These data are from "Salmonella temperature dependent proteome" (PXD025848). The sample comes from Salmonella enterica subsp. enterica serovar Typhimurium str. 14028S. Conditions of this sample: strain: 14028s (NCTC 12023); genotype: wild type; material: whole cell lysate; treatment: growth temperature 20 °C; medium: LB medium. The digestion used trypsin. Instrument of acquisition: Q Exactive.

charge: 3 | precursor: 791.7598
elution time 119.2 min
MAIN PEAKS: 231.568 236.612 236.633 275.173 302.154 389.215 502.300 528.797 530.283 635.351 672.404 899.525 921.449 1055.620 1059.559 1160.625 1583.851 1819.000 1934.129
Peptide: GLMVSFGNASGPVTGVNLGILNQK
Estimated confidence: 0.90
Alternatives: nothing close
Chemical formula: C104H173N29O32S
Precursor mass error: +2.3 ppm
Matched intensity: 43%
Cleavages seen: 7 of 23
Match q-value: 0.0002
Stretches of unproven order: G1-M3, V4-T14, G15-V16, N17-L18, G19-I20, Q23-K24
Ions assigned: y2 at 275.173; b3 at 302.154; y3 at 389.215; y4 at 502.300; y6 at 672.404; y8 at 899.525; y10 at 1055.620